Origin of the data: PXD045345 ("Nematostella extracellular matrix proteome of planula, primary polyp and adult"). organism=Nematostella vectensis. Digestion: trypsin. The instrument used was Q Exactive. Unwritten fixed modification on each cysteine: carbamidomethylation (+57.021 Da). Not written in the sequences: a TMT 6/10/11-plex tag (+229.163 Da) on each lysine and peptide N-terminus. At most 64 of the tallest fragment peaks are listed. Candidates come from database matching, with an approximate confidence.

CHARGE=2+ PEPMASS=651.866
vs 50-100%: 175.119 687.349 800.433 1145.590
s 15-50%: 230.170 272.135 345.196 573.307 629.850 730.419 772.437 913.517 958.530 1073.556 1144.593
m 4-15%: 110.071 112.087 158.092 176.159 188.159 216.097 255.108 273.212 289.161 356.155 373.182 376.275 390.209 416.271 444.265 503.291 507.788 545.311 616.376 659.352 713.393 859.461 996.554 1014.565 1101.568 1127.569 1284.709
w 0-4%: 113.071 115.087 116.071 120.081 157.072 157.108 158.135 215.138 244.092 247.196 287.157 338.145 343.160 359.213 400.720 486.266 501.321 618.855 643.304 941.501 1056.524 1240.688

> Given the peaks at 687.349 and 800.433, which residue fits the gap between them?
The spacing comes out at 113.084. That corresponds to leucine or isoleucine (L/I), residue mass 113.084.

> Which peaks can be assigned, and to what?
175.12 (y1) | 289.16 (y2) | 390.21 (y3) | 503.29 (y4) | 616.38 (y5) | 730.42 (y6) | 859.46 (y7) | 958.53 (y8) | 345.20 (b1) | 444.27 (b2) | 573.31 (b3) | 687.35 (b4) | 800.43 (b5) | 913.52 (b6) | 1014.57 (b7) | 157.11 (y1-H2O) | 158.09 (y1-NH3) | 272.14 (y2-NH3) | 373.18 (y3-NH3) | 486.27 (y4-NH3) | 713.39 (y6-NH3) | 941.50 (y8-NH3) | 996.55 (b7-H2O) | 416.27 (a2) | 545.31 (a3) | 659.35 (a4) | 772.44 (a5) | 215.14 (IT internal) | 216.10 (TN internal) | 244.09 (EN internal) | 343.16 (VEN internal) | 112.09 (immonium R-NH3) | 230.17 (whole tag)

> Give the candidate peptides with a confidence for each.
DVENIITNR, almost certain

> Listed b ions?
b1, b2, b3, b4, b5, b6 and b7.

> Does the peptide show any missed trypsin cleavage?
No, none.